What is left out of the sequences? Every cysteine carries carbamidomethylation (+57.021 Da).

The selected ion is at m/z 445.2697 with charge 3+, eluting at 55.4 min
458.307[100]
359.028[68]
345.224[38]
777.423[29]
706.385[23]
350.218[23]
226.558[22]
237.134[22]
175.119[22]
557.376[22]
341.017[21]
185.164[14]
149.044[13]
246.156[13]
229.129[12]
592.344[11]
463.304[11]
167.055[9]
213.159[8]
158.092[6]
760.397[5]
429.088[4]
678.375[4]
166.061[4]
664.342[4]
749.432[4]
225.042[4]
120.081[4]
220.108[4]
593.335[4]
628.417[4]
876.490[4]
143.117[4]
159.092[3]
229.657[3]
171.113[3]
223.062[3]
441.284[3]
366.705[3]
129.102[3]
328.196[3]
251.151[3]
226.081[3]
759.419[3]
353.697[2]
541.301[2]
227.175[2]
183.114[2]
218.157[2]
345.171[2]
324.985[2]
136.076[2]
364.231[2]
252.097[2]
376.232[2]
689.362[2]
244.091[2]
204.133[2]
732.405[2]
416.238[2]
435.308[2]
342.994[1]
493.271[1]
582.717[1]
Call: VHLIENAVLVAR (confidence 0.99)
Chemical formula: C60H104N18O16
Precursor mass error: -0.4 ppm
Matched intensity: 66%
Bonds covered: 10 of 11
Stretches of unproven order: V1-H2
Assignments: {"175.119": "y1", "246.156": "y2", "345.224": "y3", "458.307": "y4", "229.657": "y4++", "557.376": "y5", "628.417": "y6", "237.134": "b2", "350.218": "b3", "463.304": "b4", "592.344": "b5", "706.385": "b6", "353.697": "b6++", "777.423": "b7", "876.490": "b8", "158.092": "y1-NH3", "229.129": "y2-NH3", "328.196": "y3-NH3", "441.284": "y4-NH3", "689.362": "b6-NH3", "759.419": "b7-H2O", "760.397": "b7-NH3", "435.308": "a4", "749.432": "a7", "143.117": "internal-AV-CO", "171.113": "internal-AV", "185.164": "internal-VL-CO", "213.159": "internal-VL", "226.081": "internal-EN-H2O", "227.175": "internal-LI", "244.091": "internal-EN", "251.151": "internal-HL", "364.231": "internal-HLI"}

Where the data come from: The sample derives from Fervidobacterium changbaicum. The sample: strain: CBS-1; genome: CP026721. Proteolytic enzyme: trypsin. The experiment used Orbitrap Exploris 480 as its mass spectrometer.